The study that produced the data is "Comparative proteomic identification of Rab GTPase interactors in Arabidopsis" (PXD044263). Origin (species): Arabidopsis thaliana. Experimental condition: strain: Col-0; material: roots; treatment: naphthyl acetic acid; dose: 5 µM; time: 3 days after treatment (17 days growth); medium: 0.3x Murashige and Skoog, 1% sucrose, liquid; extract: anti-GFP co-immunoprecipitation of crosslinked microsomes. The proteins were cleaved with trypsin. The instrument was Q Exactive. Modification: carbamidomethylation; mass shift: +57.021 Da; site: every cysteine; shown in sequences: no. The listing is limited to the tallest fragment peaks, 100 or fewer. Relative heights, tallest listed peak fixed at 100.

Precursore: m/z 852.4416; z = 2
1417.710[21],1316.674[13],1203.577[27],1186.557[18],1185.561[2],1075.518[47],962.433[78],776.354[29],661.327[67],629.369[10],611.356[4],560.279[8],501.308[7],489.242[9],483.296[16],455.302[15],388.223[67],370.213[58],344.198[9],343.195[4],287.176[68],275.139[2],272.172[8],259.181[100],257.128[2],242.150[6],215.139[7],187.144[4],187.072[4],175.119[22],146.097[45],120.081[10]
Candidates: {"[Delta:H(2)C(2)]-IFTLQIWDTAGQER": 0.45, "[Delta:H(2)C(2)]-LFTLQIWDTAGQER": 0.45}
Leucine and isoleucine cannot be told apart here.
Precursor neutral mass: 1702.869 Da
Explained peaks (best match): 175.119 [y1] | 489.242 [y4] | 560.279 [y5] | 661.327 [y6] | 776.354 [y7] | 962.433 [y8] | 1075.518 [y9] | 1203.577 [y10] | 1417.710 [y12] | 287.176 [b2] | 388.223 [b3] | 501.308 [b4] | 629.369 [b5] | 1185.561 [y10-H2O] | 1186.557 [y10-NH3] | 370.213 [b3-H2O] | 483.296 [b4-H2O] | 611.356 [b5-H2O] | 259.181 [a2] | 187.144 [internal TL-CO] | 215.139 [internal TL] | 242.150 [internal LQ] | 343.195 [internal TLQ] | 120.081 [Imm-F]